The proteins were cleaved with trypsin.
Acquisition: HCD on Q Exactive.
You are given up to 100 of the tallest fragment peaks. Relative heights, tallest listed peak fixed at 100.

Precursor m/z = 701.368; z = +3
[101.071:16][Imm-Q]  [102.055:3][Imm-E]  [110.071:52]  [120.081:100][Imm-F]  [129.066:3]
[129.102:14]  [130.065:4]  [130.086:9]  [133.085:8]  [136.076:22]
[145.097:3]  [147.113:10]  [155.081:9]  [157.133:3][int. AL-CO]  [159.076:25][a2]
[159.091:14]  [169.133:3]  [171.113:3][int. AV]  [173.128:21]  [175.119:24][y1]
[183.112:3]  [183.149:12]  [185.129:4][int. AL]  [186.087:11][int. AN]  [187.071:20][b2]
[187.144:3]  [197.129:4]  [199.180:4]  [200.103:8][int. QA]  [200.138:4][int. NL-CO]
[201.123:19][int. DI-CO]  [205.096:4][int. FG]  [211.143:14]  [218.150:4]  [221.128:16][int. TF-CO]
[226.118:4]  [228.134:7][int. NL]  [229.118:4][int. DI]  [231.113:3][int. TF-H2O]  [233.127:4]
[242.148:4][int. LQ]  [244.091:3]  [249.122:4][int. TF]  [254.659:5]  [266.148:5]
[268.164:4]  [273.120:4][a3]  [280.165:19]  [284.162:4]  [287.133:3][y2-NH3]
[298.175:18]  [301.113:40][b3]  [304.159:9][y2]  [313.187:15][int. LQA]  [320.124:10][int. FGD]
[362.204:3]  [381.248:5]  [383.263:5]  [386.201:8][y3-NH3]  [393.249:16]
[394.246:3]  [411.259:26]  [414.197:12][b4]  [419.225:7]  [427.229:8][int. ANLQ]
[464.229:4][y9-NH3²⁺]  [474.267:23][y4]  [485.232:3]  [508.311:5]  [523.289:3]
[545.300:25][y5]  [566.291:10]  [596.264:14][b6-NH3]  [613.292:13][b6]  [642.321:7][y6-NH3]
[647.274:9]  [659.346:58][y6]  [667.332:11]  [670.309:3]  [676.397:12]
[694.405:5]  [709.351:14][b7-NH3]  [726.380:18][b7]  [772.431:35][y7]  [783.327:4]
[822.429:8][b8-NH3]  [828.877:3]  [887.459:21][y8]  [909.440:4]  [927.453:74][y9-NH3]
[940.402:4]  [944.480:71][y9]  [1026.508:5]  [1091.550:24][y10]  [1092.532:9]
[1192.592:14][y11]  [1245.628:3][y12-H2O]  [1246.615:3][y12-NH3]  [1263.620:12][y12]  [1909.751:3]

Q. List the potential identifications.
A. DANLQALIATFGDINAAVER
Reliability: firm
Also possible: none close